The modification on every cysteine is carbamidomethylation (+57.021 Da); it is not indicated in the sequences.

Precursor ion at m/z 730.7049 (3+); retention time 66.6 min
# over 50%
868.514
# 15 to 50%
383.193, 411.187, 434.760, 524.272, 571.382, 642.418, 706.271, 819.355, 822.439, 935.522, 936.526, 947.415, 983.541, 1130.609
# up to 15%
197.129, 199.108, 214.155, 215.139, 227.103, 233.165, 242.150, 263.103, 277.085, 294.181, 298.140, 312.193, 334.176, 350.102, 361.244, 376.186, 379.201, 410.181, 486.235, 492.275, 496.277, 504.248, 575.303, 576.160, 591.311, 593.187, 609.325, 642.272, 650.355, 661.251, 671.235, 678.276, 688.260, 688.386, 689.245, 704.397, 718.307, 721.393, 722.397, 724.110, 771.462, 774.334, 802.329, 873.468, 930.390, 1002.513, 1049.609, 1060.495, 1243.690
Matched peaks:
ion	m/z
y3	361.244
y5	571.382
y6	642.418
y7	771.462
y8	868.514
y8++	434.760
y9	983.541
y9++	492.275
y10	1130.609
y11	1243.690
b3	350.102
b5	593.187
b6	706.271
b7	819.355
b8	947.415
b9	1060.495
b5-NH3	576.160
b6-CH4SO	642.272
b6-H2O	688.260
b6-NH3	689.245
b7-NH3	802.329
b8-NH3	930.390
a6	678.276
int LT-H2O	197.129
int PE-CO	199.108
int IQ-CO	214.155
int LT	215.139
int PE	227.103
int IQ	242.150
int FD	263.103
int M[+15.9949]E	277.085
int PLT-H2O	294.181
int PEA	298.140
int PLT	312.193
int IFD	376.186
int QIFD	504.248
int PEAPLT	609.325
Interpretation: SDM[+15.9949]ENLIQIFDPEAPLTIK (0.99)
Modified residues: oxidation on M3 | Calculated monoisotopic mass: 2189.0926 Da | Explained intensity: 67% | Backbone bonds with an ion: 12 of 18 | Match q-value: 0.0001 | From protein: Trigger factor (tig, Q55511) | Species: Synechocystis sp. | Observed mass: 2189.093 Da | Residues whose order the peaks leave open: S1-M3, E4-N5, P15-L16, T17-K19

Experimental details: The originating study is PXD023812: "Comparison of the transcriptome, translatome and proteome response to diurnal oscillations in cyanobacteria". Taxonomy: Synechocystis sp. PCC 6803 substr. GT-I. Conditions of this sample: strain: PCC 6803 substrain GT-I; material: cells; medium: BG-11; setting: turbidostat photobioreactor, artificial day-night light regime, 7% CO2. Proteolytic enzyme: trypsin. Spectra were acquired by HCD fragmentation; the instrument was Q Exactive HF.